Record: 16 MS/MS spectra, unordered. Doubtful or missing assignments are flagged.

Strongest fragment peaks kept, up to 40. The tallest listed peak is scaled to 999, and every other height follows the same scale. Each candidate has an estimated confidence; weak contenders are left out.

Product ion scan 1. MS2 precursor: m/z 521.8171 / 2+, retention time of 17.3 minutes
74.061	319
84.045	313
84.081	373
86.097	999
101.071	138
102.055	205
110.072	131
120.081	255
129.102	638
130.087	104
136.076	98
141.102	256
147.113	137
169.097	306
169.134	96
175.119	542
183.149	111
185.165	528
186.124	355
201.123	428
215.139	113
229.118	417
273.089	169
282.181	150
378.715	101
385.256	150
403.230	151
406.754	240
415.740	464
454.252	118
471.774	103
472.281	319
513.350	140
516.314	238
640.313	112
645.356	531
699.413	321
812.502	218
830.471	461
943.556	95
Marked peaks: 175.12 = y1, 403.23 = y3, 516.31 = y4, 102.06 = a1, 84.05 = immonium E-H2O, 84.08 = immonium K-NH3, 86.10 = immonium L/I
Assignment: EKVAVLEVR (60%) or something unlisted (40%)

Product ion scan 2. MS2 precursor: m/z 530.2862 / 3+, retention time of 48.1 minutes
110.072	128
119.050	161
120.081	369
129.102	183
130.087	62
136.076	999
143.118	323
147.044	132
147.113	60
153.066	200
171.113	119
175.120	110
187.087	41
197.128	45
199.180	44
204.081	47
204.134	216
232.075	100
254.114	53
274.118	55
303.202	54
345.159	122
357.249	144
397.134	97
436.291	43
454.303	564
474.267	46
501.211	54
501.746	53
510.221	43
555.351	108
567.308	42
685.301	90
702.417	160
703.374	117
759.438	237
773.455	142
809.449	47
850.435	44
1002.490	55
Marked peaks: 147.11 = y1, 357.25 = y3, 454.30 = y4, 555.35 = y5, 702.42 = y6, 773.46 = y7, 232.08 = b2, 345.16 = b3, 129.10 = y1-H2O, 130.09 = y1-NH3, 436.29 = y4-H2O, 501.21 = b5-H2O, 685.30 = b7-H2O, 204.08 = a2, 120.08 = immonium F
Assignment: C[Carbamidomethyl]ALSSPSLAFTPPIK (99%)

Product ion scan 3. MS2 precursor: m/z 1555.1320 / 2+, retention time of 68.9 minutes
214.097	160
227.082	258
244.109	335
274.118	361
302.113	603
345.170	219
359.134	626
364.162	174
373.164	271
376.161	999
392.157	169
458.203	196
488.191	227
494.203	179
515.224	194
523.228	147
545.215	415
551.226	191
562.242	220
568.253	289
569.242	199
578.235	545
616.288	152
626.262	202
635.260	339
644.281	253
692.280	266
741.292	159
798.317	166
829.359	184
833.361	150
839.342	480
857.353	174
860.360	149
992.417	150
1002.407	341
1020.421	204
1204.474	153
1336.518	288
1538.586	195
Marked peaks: 562.24 = y4, 833.36 = y7, 376.16 = b5, 857.35 = b10, 1020.42 = b11, 1336.52 = b14, 359.13 = y3-NH3, 545.22 = y4-NH3, 244.11 = b3-H2O, 578.24 = b7-H2O, 635.26 = b8-H2O, 692.28 = b9-H2O, 839.34 = b10-H2O, 1002.41 = b11-H2O, 1204.47 = b13-NH3, 1538.59 = b16-H2O, 829.36 = a10, 274.12 = int. DW-CO, 302.11 = int. DW, 345.17 = int. WW-CO, 373.16 = int. WW, 392.16 = int. NYN, 458.20 = int. GVDW, 488.19 = int. DWW
Assignment: GFGGGGYGGFYNSDGYGGNYNSQGVDWWGN (60%) or something unlisted (40%)

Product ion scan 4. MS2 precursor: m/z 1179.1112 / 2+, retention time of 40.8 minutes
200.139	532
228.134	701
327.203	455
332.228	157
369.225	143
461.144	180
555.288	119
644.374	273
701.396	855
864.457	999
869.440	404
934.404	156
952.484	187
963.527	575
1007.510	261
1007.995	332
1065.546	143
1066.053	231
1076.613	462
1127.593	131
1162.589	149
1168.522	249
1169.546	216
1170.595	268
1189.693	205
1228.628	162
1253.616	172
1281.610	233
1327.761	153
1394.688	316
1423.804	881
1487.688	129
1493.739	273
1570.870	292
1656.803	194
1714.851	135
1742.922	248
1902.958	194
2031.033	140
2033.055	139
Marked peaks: 332.23 = y3, 644.37 = y7, 701.40 = y8, 864.46 = y9, 963.53 = y10, 1076.61 = y11, 1189.69 = y12, 1423.80 = y14, 1570.87 = y15, 1742.92 = y17, 1902.96 = y18, 2031.03 = y19, 1065.55 = y20++, 228.13 = b2, 327.20 = b3, 934.40 = b8, 1168.52 = b10, 1281.61 = b11, 1394.69 = b12, 1493.74 = b13, 1656.80 = b14, 1007.51 = y19-NH3++, 200.14 = a2, 1253.62 = a11, 1170.60 = precursor-NH3++, 461.14 = int. QC[Carbamidomethyl]GD, 1066.05 = y20++ 13C
Assignment: NLVQC[Carbamidomethyl]GDFPHLLVYGPSGAGKK (99%)

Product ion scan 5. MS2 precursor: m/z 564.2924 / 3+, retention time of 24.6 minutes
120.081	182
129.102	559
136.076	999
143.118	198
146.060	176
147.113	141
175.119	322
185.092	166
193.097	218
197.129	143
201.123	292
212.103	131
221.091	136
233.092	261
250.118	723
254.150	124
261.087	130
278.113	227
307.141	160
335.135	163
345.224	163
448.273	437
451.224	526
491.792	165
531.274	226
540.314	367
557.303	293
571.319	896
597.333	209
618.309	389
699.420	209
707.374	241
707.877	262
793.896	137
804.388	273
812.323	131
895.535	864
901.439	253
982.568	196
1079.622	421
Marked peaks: 175.12 = y1, 345.22 = y3, 571.32 = y5, 699.42 = y6, 895.54 = y8, 448.27 = y8++, 982.57 = y9, 491.79 = y9++, 1079.62 = y10, 540.31 = y10++, 597.33 = y11++, 707.37 = y13++, 278.11 = b2, 335.14 = b3, 261.09 = b2-NH3, 250.12 = a2, 307.14 = a3, 185.09 = int. PS, 193.10 = int. YG-CO, 197.13 = int. PV, 212.10 = int. NP, 221.09 = int. YG, 136.08 = immonium Y, 707.88 = y13++ 13C
Assignment: NYGYNPSPVKPEGLR (99%)

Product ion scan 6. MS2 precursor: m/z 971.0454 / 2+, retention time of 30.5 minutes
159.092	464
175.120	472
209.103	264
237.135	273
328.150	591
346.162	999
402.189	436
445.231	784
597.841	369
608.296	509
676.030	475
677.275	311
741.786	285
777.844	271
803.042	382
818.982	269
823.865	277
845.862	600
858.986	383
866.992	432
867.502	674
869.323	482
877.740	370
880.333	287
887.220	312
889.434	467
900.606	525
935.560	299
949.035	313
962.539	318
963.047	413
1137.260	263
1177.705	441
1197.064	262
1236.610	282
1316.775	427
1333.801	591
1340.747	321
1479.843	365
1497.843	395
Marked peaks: 175.12 = y1, 1333.80 = y12, 866.99 = y15++, 209.10 = b2, 346.16 = b3, 445.23 = b4, 608.30 = b5, 1316.78 = y12-NH3, 1479.84 = y13-NH3, 328.15 = b3-H2O, 962.54 = precursor-NH3++, 963.05 = precursor-NH3++ 13C
Assignment: AHHVYPSLPTPLLRPSR (90%)

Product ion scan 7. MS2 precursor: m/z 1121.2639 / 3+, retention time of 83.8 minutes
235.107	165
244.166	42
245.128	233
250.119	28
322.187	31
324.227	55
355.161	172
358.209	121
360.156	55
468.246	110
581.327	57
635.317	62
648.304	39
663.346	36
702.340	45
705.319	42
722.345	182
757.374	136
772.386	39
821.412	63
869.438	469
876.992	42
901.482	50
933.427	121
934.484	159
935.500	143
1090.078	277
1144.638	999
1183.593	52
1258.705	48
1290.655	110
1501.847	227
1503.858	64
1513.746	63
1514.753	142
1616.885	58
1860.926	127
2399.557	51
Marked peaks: 244.17 = y2, 358.21 = y3, 635.32 = y5, 722.35 = y6, 821.41 = y7, 934.48 = y8, 1144.64 = y10, 1501.85 = y13, 1616.89 = y14, 235.11 = b2, 702.34 = b6, 1860.93 = b17, 705.32 = y6-NH3, 772.39 = b14-H2O++, 245.13 = int. PF, 324.23 = int. IPI, 355.16 = int. PQE, 360.16 = int. DPF, 468.25 = int. LPQE, 581.33 = int. PQELL
Assignment: AYLPQELLGKEGFDALDPFIPILVSNYNPK (90%)

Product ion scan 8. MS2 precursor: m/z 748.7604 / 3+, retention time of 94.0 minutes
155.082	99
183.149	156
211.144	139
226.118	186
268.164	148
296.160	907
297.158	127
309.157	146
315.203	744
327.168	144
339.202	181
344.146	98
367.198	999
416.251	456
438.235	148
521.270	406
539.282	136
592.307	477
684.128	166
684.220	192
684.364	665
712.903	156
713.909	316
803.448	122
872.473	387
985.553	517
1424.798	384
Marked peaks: 315.20 = y3, 416.25 = y4, 872.47 = y8, 985.55 = y9, 1424.80 = y14, 712.90 = y14++, 296.16 = b3, 367.20 = b4, 438.24 = b5, 539.28 = b6, 521.27 = b6-H2O, 592.31 = b7-H2O, 268.16 = a3, 339.20 = a4, 155.08 = int. PG, 183.15 = int. PI-CO, 211.14 = int. PI, 226.12 = int. PGA, 327.17 = int. PGAT, 344.15 = int. LDD
Assignment: [Gln->pyro-Glu]-QLAAATAPIPGATLLDDLITPAK (90%)

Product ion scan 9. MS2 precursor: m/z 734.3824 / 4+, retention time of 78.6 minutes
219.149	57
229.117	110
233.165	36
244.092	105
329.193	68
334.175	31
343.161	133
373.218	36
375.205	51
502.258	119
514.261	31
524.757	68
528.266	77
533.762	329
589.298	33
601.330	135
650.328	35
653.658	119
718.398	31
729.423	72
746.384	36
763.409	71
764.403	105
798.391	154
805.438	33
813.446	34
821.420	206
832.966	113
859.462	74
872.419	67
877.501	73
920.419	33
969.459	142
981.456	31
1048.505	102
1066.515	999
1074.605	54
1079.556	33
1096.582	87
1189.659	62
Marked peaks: 514.26 = y4, 872.42 = y7, 969.46 = y8, 1066.52 = y9, 533.76 = y9++, 650.33 = b5, 763.41 = b6, 1096.58 = b9, 1048.51 = y9-H2O, 524.76 = y9-H2O++, 746.38 = b6-NH3, 859.46 = b7-NH3, 1079.56 = b9-NH3, 233.17 = a2, 229.12 = int. VE, 244.09 = int. EN, 334.18 = int. LYG, 343.16 = int. VEN, 375.21 = int. NFL
Assignment: FLQNFLLYGIAFVENVPPTQEHTEK (90%)

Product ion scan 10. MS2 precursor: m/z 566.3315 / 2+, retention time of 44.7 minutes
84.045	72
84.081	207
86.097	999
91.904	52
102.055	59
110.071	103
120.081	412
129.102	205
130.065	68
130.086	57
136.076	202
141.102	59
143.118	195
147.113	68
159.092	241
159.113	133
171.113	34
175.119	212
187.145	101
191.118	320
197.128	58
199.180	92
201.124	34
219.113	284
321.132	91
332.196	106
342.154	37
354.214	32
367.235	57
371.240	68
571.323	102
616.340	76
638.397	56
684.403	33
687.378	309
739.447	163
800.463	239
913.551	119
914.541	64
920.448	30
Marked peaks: 175.12 = y1, 616.34 = y6, 687.38 = y7, 800.46 = y8, 913.55 = y9, 219.11 = b2, 332.20 = b3, 191.12 = a2, 143.12 = int. AV-CO, 171.11 = int. AV, 86.10 = immonium L/I, 120.08 = immonium F
Assignment: AFLLAVDVGAR (99%)

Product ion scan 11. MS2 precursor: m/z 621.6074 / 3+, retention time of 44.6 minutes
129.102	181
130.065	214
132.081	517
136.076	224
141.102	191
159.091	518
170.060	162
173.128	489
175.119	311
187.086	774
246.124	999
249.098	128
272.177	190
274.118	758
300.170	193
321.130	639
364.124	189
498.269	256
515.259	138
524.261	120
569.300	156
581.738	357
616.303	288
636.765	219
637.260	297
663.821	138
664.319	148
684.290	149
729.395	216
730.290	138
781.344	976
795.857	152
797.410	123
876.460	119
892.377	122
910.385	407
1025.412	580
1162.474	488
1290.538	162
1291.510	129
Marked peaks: 175.12 = y1, 524.26 = y3, 684.29 = y4, 781.34 = y5, 910.39 = y6, 1025.41 = y7, 1162.47 = y8, 581.74 = y8++, 1290.54 = y9, 274.12 = b2, 892.38 = y6-H2O, 636.77 = y9-H2O++, 637.26 = y9-NH3++, 730.29 = y10-NH3++, 246.12 = a2, 272.18 = int. WL-CO, 300.17 = int. WL, 136.08 = immonium Y, 159.09 = immonium W
Assignment: SWLWQHDEPC[Carbamidomethyl]YWR (98%)

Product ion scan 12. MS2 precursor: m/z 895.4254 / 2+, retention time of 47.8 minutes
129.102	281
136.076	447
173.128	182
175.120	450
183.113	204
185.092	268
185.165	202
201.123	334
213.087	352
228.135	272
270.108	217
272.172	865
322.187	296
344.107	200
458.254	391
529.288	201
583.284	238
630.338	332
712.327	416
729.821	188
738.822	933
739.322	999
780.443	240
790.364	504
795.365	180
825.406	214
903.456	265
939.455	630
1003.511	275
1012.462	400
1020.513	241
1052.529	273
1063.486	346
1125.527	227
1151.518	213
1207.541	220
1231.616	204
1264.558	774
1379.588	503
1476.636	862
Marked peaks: 175.12 = y1, 272.17 = y2, 458.25 = y3, 529.29 = y4, 630.34 = y5, 790.36 = y6, 903.46 = y7, 1063.49 = y8, 1207.54 = y10, 1264.56 = y11, 1379.59 = y12, 1476.64 = y13, 738.82 = y13++, 795.37 = y14++, 201.12 = b2, 729.82 = y13-H2O++, 183.11 = b2-H2O, 173.13 = a2, 185.09 = int. PD-CO, 213.09 = int. PD, 270.11 = int. PDG, 739.32 = y13++ 13C
Assignment: ISLPDGGSC[Carbamidomethyl]LC[Carbamidomethyl]TAWPR (99%)

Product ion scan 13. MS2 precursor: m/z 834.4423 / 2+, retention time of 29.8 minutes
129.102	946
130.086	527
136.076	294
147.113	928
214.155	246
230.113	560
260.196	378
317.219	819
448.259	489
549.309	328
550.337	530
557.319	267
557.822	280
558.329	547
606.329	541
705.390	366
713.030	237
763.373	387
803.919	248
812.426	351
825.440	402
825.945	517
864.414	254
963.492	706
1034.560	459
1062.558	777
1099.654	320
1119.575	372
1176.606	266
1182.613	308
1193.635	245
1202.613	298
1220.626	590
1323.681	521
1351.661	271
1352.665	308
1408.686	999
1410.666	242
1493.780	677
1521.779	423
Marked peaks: 147.11 = y1, 260.20 = y2, 317.22 = y3, 448.26 = y4, 549.31 = y5, 606.33 = y6, 705.39 = y7, 230.11 = b2, 763.37 = b6, 864.41 = b7, 963.49 = b8, 1062.56 = b9, 1119.58 = b10, 1220.63 = b11, 1351.66 = b12, 1408.69 = b13, 1521.78 = b14, 129.10 = y1-H2O, 130.09 = y1-NH3, 1202.61 = b11-H2O, 1034.56 = a9, 1323.68 = a12, 1493.78 = a14, 825.44 = precursor-H2O++, 136.08 = immonium Y, 825.95 = precursor-H2O++ 13C, 1352.67 = b12 13C
Assignment: TQYVRDTVVGTMGLK (99%)

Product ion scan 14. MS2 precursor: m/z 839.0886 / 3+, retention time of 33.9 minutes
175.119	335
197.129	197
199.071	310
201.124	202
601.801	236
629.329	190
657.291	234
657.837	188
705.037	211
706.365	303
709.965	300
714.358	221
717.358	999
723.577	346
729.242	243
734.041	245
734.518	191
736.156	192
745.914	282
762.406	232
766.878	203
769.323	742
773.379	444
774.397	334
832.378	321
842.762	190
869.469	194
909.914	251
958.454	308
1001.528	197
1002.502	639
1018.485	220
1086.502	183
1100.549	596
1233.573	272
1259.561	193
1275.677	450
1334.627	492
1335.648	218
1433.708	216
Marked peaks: 773.38 = y6, 958.45 = y8, 1086.50 = y9, 1233.57 = y10, 1334.63 = y11, 1433.71 = y12, 717.36 = y12++, 1002.50 = y18++, 1100.55 = y20++, 199.07 = b2-H2O
Assignment: ESVPVGTGNQLVTFQGQPERDEK (90%)

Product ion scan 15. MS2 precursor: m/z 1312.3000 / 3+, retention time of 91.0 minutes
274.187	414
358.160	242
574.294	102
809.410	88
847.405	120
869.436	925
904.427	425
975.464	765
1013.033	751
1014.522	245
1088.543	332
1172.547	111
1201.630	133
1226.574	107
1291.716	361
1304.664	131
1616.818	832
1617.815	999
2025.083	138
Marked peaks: 274.19 = y2, 574.29 = y5, 847.41 = y7, 904.43 = y8, 975.46 = y9, 1088.54 = y10, 1201.63 = y11, 1616.82 = y15, 1013.03 = y19++, 358.16 = b3, 1617.82 = y15 13C
Assignment: DIEVTSSPDDSIGC[Carbamidomethyl]LSFSPPTLPGNFLIAGSWANDVR (90%)

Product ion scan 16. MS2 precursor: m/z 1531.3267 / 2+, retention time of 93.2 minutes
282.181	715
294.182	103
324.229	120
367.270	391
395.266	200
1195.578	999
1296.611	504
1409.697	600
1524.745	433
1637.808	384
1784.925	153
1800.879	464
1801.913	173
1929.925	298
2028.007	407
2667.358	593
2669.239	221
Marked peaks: 1195.58 = y9, 1296.61 = y10, 1409.70 = y11, 1524.75 = y12, 1637.81 = y13, 1800.88 = y14, 2028.01 = y16, 2667.36 = y22, 282.18 = b3, 395.27 = b4, 367.27 = a4, 324.23 = int. PLI
Assignment: APLIPTLNTIVQYLDLTPNQEYLFER (90%)

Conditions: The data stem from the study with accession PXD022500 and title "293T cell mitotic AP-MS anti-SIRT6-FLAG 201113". Sample species: Homo sapiens. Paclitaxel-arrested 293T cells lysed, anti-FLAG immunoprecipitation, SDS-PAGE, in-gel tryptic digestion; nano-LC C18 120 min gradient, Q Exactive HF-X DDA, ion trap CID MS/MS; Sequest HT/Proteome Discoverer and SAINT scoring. Sample conditions: strain: HEK293T; material: cells; treatment: paclitaxel (mitotic arrest); time: mitosis; medium: DMEM with 10% fetal bovine serum; extract: anti-FLAG immunoprecipitation, in-gel digest. enzyme=trypsin. MS/MS fragmentation: HCD.